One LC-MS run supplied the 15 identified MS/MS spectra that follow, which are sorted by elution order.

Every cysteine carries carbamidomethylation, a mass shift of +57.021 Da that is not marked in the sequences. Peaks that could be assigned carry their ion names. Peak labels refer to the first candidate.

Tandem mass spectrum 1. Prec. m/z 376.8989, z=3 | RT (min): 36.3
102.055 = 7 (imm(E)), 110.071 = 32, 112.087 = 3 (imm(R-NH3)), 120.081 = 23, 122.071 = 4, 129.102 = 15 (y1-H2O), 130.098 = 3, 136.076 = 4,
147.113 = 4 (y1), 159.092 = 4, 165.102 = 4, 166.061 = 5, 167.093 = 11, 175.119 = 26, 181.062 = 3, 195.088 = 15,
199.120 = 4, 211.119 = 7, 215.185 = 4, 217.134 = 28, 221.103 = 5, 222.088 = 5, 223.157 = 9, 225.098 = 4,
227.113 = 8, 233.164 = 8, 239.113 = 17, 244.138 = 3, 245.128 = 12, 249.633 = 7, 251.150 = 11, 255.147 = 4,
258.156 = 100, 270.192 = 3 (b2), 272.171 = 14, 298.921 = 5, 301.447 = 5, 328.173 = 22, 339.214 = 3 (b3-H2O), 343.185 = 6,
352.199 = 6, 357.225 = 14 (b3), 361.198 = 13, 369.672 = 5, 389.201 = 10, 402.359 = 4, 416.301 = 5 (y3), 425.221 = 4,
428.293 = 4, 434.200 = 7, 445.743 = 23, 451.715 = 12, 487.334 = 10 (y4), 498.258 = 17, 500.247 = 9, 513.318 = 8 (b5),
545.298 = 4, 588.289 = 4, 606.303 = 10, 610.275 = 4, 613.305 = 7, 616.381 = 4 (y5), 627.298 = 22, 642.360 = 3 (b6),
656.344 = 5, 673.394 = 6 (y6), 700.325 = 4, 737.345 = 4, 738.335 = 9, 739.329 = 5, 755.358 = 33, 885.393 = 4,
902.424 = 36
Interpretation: RLSVGEAIRK, 0.90
PTMs: none | Precursor mass error: -2.3 ppm | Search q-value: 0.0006

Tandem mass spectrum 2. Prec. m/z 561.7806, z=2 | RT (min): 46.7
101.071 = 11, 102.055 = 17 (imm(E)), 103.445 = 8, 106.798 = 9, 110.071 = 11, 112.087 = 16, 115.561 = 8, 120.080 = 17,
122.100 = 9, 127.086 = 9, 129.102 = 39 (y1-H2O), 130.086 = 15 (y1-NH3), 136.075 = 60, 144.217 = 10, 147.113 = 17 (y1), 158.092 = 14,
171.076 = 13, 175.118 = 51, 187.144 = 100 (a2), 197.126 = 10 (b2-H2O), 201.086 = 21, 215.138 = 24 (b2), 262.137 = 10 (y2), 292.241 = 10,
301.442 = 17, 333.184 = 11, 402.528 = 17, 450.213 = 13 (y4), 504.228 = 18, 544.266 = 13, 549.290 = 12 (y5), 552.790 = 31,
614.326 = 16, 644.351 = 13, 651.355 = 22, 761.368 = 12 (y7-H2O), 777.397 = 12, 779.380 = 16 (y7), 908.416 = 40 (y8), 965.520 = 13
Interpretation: TLEETVSTDK, 0.99
PTMs: none | Precursor mass error: +1.3 ppm | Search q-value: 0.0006

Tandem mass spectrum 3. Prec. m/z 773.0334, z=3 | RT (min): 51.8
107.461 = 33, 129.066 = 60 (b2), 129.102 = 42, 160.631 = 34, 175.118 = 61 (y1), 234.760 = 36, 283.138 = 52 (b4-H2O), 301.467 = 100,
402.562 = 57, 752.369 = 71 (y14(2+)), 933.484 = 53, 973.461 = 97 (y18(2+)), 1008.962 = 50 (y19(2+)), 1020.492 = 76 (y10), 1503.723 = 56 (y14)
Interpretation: GAATAGQQEPEKESGGSIDEVTR, 0.90
PTMs: none | Precursor mass error: -2.0 ppm | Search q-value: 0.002 | Species: Sus scrofa

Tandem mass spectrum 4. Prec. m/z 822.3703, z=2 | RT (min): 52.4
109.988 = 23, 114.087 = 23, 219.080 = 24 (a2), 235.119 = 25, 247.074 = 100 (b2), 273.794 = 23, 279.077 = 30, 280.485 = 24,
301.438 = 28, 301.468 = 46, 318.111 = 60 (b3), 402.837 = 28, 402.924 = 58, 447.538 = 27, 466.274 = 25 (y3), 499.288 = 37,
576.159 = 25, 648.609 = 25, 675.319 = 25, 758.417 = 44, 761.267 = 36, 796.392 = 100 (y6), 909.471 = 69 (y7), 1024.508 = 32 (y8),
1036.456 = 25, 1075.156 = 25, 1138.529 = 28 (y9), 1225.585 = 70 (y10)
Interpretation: MDATSNDITNDRYK, 0.99
PTMs: none | Precursor mass error: +0.2 ppm | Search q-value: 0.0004

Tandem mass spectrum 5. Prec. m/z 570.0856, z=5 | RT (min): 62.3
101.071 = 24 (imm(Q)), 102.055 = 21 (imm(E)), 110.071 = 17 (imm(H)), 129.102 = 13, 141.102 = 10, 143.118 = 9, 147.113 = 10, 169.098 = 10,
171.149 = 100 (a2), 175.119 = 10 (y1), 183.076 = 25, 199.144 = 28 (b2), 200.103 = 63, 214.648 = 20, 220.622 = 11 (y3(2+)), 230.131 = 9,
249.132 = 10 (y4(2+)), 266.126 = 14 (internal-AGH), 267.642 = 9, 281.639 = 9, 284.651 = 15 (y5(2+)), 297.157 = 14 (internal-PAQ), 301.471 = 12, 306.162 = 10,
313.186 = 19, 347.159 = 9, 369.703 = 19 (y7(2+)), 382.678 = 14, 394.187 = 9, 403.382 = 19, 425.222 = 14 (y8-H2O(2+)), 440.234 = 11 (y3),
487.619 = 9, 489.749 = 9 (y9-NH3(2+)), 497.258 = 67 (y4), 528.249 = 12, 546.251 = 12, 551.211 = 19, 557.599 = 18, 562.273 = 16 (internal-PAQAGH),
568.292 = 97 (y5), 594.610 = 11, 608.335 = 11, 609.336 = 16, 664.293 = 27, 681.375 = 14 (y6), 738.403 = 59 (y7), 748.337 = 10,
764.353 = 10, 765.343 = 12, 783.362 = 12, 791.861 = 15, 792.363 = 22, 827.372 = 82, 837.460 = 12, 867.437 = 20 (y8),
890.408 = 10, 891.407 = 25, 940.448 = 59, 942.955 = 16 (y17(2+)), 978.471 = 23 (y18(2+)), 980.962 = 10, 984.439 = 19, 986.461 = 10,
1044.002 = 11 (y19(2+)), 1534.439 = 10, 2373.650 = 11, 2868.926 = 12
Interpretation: VVPAQAGHMAPMRPSYSAQEGLAGHQR, 0.90
PTMs: none | Precursor mass error: +1.8 ppm | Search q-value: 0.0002
Probable second peptide in the scan: AQLYIDCEK, charge 2, m/z 570.27; its peaks: y1 147.113, b2 200.103, b3 313.186, y4 551.211, y5 664.293, y7 940.448

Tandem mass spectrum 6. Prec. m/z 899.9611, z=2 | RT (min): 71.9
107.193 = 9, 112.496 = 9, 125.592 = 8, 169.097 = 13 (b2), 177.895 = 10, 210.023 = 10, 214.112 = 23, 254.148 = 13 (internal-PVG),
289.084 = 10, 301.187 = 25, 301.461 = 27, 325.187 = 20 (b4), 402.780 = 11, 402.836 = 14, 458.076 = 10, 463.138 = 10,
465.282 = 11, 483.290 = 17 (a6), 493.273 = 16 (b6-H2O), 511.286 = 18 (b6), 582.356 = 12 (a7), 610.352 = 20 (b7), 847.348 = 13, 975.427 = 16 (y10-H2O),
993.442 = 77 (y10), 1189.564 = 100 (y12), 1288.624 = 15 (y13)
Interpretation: APVGSVVPVPSQSSASSDK, 0.90
PTMs: none | Precursor mass error: -1.8 ppm | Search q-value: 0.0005 | Species: Sus scrofa

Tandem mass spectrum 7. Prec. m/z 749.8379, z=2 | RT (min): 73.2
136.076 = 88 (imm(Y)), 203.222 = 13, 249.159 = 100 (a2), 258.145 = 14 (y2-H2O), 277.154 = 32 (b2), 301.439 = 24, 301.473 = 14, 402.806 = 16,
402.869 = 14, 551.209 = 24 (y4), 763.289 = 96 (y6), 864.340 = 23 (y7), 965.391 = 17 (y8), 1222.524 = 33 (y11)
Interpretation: YLGSLTTPDCDEK, 0.90
PTMs: only the fixed ones | Precursor mass error: -3.0 ppm | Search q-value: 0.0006

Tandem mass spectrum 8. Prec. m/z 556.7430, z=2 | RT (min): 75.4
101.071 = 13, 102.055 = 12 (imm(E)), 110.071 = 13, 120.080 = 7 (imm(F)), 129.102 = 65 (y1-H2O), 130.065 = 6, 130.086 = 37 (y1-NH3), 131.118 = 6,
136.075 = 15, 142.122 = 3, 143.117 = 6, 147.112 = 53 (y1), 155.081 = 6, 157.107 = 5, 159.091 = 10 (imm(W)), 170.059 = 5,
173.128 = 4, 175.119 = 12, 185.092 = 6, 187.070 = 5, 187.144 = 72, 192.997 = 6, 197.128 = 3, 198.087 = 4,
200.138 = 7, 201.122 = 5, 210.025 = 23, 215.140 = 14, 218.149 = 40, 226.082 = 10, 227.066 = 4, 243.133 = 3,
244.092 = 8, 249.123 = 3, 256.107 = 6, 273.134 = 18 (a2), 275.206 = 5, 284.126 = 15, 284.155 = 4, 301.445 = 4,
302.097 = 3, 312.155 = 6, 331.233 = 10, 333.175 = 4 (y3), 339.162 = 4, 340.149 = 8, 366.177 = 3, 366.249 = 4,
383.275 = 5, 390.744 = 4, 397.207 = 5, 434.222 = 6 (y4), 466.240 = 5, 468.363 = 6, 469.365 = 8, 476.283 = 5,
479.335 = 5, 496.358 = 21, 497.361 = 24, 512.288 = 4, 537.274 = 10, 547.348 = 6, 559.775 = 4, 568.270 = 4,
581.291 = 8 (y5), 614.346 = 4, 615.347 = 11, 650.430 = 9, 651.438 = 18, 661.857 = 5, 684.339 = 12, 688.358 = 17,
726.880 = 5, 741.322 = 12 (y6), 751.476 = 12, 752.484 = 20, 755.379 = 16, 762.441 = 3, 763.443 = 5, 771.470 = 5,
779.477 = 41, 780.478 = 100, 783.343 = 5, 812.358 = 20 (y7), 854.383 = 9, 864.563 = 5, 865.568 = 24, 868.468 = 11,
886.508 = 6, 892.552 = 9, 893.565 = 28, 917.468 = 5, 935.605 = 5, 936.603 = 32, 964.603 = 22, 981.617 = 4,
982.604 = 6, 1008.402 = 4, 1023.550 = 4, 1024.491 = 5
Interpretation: NWACFTGEK, 0.90
PTMs: only the fixed ones | Precursor mass error: -3.8 ppm | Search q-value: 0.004

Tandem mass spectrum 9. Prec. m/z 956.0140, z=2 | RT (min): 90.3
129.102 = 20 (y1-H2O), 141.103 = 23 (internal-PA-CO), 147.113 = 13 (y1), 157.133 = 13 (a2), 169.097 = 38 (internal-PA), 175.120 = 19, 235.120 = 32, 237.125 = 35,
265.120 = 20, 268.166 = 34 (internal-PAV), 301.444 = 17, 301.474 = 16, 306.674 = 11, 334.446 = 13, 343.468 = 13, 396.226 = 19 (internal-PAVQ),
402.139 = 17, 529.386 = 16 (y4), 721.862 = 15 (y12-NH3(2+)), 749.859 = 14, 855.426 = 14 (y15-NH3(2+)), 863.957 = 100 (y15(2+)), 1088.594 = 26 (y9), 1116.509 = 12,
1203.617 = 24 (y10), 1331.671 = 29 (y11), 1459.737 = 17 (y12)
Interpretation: ALPAVQQDSLDEDLIRK, 0.90
PTMs: none | Precursor mass error: +1.3 ppm | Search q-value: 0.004 | Species: Sus scrofa

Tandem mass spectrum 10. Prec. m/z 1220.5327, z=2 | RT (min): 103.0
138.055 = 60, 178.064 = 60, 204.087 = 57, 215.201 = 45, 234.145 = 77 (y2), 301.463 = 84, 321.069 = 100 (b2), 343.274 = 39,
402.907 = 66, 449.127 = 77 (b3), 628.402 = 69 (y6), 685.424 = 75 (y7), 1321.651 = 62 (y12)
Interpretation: CCQGQEQEVCFAEEGPALISK, 0.90
PTMs: only the fixed ones | Precursor mass error: +0.1 ppm | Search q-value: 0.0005 | Species: Sus scrofa

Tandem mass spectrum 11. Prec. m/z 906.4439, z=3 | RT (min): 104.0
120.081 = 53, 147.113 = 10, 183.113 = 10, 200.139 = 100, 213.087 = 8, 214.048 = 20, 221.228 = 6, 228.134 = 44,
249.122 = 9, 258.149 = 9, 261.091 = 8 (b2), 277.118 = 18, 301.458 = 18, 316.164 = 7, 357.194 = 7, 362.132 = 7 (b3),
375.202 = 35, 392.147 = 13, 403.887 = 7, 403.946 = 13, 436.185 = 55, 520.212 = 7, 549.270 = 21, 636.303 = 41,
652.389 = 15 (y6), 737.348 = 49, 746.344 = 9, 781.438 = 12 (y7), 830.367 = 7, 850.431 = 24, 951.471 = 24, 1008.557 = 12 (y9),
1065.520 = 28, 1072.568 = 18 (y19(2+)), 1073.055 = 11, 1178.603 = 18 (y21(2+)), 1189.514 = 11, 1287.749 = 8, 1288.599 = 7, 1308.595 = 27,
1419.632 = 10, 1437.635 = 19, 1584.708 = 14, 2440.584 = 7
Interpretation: EMTPDPSRTPEEEPLNLEGLVAHR, 0.90
PTMs: none | Precursor mass error: -1.0 ppm | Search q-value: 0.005
Probable second peptide in the scan: NLFEDQNTLTSICEK, charge 2, m/z 906.43; its peaks: y1 147.113, b2 228.134, b3 375.202, y3 436.185, y4 549.270, y5 636.303, y6 737.348, y7 850.431, y9 1065.520

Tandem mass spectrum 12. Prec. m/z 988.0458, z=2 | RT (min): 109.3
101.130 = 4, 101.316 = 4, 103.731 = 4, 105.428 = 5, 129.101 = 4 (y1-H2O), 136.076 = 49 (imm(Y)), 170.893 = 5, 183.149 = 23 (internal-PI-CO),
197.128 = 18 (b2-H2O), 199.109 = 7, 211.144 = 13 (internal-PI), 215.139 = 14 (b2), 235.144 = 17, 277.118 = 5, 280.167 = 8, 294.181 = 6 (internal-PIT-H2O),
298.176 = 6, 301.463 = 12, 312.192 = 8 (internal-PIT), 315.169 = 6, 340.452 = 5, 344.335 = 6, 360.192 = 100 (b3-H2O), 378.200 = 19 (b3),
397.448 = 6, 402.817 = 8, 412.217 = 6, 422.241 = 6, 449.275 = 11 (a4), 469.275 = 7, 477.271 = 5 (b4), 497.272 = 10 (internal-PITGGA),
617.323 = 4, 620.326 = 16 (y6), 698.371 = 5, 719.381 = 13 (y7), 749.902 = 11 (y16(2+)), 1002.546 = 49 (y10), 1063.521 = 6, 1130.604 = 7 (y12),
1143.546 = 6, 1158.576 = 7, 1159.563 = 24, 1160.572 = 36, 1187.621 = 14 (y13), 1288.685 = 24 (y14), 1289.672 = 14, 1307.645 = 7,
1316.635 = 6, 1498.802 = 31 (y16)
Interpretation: ITYVPITGGAPSVVTVDGTK, 0.90
PTMs: none | Precursor mass error: +4.9 ppm | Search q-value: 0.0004

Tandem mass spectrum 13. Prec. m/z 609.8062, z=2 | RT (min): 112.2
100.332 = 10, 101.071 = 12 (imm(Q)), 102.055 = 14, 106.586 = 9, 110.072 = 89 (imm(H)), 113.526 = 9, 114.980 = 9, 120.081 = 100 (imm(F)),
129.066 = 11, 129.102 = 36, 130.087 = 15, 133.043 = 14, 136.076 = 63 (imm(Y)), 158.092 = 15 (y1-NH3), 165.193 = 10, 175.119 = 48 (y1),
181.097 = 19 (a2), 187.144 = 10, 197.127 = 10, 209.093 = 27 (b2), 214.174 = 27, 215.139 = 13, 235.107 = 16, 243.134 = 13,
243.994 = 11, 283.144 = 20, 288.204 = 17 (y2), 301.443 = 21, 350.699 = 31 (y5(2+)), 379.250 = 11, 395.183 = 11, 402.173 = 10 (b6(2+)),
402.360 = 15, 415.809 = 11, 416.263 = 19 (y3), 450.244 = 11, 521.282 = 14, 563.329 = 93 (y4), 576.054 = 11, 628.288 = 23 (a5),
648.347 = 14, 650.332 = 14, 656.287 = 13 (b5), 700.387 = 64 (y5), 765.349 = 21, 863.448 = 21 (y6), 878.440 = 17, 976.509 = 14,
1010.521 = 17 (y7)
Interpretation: [-17.0265]-QPFYHFQLR, 0.99
PTMs: cyclisation to pyroglutamate on the N-terminus | Precursor mass error: -0.3 ppm | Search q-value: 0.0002

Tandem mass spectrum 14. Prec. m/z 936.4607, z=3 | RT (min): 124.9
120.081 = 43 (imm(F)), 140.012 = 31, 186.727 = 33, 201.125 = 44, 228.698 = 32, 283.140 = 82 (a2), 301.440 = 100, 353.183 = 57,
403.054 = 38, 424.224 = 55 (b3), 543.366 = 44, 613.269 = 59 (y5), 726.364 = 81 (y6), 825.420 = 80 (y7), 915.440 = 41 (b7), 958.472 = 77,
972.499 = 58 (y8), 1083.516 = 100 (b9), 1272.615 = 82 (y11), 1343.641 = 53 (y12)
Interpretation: FYLQHPEPAPGQVAGDQFVLYMGSR, 0.90
PTMs: none | Precursor mass error: +2.3 ppm | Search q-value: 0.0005

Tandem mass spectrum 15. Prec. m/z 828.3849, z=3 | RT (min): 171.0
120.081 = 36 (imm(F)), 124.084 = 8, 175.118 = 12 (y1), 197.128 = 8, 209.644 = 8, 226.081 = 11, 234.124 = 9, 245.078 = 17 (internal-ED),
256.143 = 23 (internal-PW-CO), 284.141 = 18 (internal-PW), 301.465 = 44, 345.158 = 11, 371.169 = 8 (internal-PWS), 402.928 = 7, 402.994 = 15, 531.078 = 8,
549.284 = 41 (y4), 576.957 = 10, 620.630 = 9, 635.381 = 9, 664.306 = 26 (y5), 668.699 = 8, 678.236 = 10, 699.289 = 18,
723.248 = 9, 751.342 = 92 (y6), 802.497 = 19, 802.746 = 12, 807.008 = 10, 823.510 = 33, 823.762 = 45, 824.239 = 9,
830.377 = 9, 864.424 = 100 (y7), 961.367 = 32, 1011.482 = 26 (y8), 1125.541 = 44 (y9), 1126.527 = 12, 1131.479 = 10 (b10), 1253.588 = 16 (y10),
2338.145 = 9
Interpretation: GLPWSCSVEDVQNFLSDCTIR, 0.90
PTMs: only the fixed ones | Precursor mass error: +2.9 ppm | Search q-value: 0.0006

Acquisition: Taxon: Sus scrofa domesticus. For digestion, trypsin was used. Instrument: Q Exactive HF; fragmentation: HCD.